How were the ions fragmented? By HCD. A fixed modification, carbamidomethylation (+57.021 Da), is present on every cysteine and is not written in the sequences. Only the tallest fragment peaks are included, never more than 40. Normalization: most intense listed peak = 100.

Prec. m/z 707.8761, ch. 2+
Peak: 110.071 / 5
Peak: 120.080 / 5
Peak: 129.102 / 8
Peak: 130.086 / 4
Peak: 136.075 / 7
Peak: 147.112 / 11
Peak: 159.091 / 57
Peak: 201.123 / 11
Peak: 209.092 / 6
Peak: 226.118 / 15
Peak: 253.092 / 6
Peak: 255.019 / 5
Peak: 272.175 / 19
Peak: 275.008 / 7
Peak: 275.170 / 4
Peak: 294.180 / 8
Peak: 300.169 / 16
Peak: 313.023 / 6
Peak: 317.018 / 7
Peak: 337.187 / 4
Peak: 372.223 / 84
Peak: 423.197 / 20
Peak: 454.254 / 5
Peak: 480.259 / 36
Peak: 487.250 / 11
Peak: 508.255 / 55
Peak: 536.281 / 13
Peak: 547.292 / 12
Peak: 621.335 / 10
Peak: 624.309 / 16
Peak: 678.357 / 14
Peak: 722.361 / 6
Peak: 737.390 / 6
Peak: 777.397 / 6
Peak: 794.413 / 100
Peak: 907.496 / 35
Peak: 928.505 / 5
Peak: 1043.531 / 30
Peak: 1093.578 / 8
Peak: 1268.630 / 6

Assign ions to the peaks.
147.112 is y1; 275.170 is y2; 372.223 is y3; 487.250 is y4; 624.309 is y5; 737.390 is y6; 794.413 is y7; 907.496 is y8; 454.254 is y8(2+); 1093.578 is y9; 547.292 is y9(2+); 209.092 is b2; 508.255 is b4; 621.335 is b5; 678.357 is b6; 928.505 is b8; 1043.531 is b9; 1268.630 is b11; 129.102 is y1-H2O; 130.086 is y1-NH3; 294.180 is a3; 480.259 is a4; 226.118 is internal PQ; 253.092 is internal HD; 272.175 is internal IW-CO; 300.169 is internal IW; 423.197 is internal GLHD; 110.071 is imm(H); 159.091 is imm(W)

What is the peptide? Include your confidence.
[-17.0265]-QPIWIGLHDPQK
Chance of being right: 99%

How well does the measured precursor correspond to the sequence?
Error -2.0 ppm vs. calculated m/z 707.8775.

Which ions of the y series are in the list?
y1, y2, y3, y4, y5, y6, y7, y8 and y9.